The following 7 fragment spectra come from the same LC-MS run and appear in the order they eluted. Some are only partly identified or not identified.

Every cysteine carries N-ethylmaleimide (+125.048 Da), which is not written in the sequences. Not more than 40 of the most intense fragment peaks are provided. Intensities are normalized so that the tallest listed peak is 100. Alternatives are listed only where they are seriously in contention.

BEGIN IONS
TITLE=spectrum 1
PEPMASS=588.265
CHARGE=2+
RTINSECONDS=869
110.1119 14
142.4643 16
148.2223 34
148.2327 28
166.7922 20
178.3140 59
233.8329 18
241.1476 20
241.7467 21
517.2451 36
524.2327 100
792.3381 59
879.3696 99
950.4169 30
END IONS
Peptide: AGPASGSMGGGGGGR
Reliability: 90%
What each peak is: y7 (517.2451) | y13++ (524.2327) | y10 (792.3381) | y11 (879.3696)

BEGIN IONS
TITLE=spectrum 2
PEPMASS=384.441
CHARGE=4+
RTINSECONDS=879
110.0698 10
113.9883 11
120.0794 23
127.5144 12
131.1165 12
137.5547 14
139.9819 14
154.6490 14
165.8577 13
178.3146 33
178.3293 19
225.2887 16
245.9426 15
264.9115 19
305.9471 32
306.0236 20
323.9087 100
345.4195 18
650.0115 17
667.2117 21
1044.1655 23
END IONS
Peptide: no peptide assigned

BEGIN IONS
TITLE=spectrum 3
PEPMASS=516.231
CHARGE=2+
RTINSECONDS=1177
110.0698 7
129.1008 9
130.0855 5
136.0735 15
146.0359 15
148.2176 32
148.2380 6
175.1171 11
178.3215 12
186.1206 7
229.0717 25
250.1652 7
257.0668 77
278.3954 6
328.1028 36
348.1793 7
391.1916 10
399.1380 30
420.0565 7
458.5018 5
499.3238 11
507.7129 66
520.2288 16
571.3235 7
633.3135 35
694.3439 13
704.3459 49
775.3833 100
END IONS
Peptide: no peptide assigned

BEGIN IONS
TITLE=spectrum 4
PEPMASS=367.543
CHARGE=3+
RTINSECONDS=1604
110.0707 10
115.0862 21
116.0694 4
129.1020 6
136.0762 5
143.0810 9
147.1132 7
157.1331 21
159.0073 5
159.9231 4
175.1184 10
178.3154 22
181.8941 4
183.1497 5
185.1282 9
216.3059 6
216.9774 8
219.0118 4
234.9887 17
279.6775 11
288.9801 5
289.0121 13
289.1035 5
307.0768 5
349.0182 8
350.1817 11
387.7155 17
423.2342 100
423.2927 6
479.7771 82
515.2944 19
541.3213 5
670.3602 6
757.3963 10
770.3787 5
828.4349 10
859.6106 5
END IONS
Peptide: AAIASELNRR
Reliability: 98%
What each peak is: a2 (115.0862) | b2 (143.0810) | int(AI-CO) (157.1331) | y1 (175.1184) | int(AI) (185.1282) | y4++ (279.6775) | y6++ (387.7155) | y7++ (423.2342) | y8++ (479.7771) | y9++ (515.2944) | y4-NH3 (541.3213) | y5-NH3 (670.3602) | y6-NH3 (757.3963) | y7-NH3 (828.4349)

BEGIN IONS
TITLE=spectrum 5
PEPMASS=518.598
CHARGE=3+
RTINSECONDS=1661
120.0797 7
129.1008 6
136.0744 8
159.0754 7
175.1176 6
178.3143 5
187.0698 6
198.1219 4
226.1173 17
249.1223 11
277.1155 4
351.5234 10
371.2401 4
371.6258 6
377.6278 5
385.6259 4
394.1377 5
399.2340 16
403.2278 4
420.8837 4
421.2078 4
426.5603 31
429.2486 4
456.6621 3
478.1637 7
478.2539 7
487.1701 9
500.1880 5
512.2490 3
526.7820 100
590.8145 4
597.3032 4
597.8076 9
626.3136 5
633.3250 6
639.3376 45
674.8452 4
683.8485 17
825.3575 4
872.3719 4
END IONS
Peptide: FEPQPPNTAGSRPR
Reliability: 90%
What each peak is: imm F (120.0797) | y1 (175.1176) | int(PQ-CO) (198.1219) | int(PQ) (226.1173) | a2 (249.1223) | b2 (277.1155) | y12+++ (426.5603) | y9++ (478.2539) | y10++ (526.7820) | y11++ (590.8145) | y12++ (639.3376)

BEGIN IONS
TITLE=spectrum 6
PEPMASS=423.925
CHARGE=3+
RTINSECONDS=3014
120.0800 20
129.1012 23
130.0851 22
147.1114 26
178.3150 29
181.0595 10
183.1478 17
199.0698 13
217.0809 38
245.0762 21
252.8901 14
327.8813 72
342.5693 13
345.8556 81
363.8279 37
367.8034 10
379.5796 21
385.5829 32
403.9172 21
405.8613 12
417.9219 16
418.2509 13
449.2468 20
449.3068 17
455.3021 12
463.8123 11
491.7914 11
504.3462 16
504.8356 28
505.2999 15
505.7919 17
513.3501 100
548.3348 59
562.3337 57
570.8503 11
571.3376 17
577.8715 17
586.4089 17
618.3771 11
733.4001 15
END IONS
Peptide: DEVRALGRLLK
Reliability: 98%
What each peak is: y1-H2O (129.1012) | y1-NH3 (130.0851) | y1 (147.1114) | a2 (217.0809) | b2 (245.0762) | y9+++ (342.5693) | y10+++ (385.5829) | parent-H2O+++ (417.9219) | parent-NH3+++ (418.2509) | b8++ (449.2468) | y8-NH3++ (455.3021) | y8++ (463.8123) | y9-NH3++ (504.8356) | b9++ (505.7919) | y9++ (513.3501) | b10++ (562.3337) | y10++ (577.8715) | y5 (586.4089)

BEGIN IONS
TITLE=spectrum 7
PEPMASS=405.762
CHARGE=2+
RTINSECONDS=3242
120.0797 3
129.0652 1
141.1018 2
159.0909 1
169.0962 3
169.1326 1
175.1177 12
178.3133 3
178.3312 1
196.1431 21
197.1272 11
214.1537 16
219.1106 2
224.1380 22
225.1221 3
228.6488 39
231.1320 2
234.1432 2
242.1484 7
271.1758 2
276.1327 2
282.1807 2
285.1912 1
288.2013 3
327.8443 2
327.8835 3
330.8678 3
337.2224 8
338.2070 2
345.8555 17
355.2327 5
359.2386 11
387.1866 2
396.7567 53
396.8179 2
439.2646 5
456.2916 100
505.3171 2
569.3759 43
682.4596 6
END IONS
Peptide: QLLPAIR
Reliability: 95%
What each peak is: int(PA-CO) (141.1018) | int(PA) (169.0962) | y1 (175.1177) | a2 (214.1537) | b2-H2O (224.1380) | b2-NH3 (225.1221) | y4++ (228.6488) | b2 (242.1484) | y2-NH3 (271.1758) | int(LPA) (282.1807) | y5++ (285.1912) | y2 (288.2013) | b3-H2O (337.2224) | b3-NH3 (338.2070) | b3 (355.2327) | y3 (359.2386) | parent-H2O++ (396.7567) | y4-NH3 (439.2646) | y4 (456.2916) | b5-H2O (505.3171) | y5 (569.3759) | y6 (682.4596)

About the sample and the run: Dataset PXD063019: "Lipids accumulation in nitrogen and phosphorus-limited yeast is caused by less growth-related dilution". Species listed for the study: Yarrowia lipolytica and Rhodotorula toruloides. The sample: strain: IFO0880; material: cells; method: label-free data-dependent acquisition, Orbitrap Fusion Lumos. For digestion, trypsin was used. The fragmentation method was HCD.